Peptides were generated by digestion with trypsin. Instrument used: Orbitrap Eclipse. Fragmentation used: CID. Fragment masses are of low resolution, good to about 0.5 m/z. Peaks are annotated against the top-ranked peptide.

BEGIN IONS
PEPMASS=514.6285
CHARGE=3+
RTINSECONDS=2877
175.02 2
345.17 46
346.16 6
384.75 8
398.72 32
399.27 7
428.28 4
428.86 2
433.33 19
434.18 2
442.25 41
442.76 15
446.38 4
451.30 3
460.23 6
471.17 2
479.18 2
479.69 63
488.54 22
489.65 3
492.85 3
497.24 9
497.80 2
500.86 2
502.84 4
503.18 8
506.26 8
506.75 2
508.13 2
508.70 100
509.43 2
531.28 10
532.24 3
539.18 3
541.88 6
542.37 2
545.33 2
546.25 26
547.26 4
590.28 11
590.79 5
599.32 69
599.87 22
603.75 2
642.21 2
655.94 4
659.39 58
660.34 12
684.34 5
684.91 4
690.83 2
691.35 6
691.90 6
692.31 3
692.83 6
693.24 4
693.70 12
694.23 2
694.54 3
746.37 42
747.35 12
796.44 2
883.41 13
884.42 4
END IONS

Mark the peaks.
175.02 (y1), 345.17 (y3), 398.72 (b4++), 442.25 (y8++ or b5++), 460.23 (y4), 497.24 (b6-H2O++), 506.26 (b6++), 508.70 (precursor-H2O+++), 531.28 (y5), 532.24 (y5 isotope), 541.88 (b7++), 546.25 (b2 or y10-H2O++), 590.28 (b8-H2O++), 599.32 (b8++), 655.94 (b9++), 659.39 (b3 or y6), 684.34 (b10++), 746.37 (y7), 747.35 (y7 isotope), 796.44 (b4), 883.41 (y8 or b5)

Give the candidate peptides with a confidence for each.
[TMTpro]-QIIHSQADIGR (very high, 99%)

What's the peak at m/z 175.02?
What appears at m/z 175.02 is y1, namely the last residue (R), charge 1+.

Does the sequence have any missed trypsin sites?
The peptide contains none.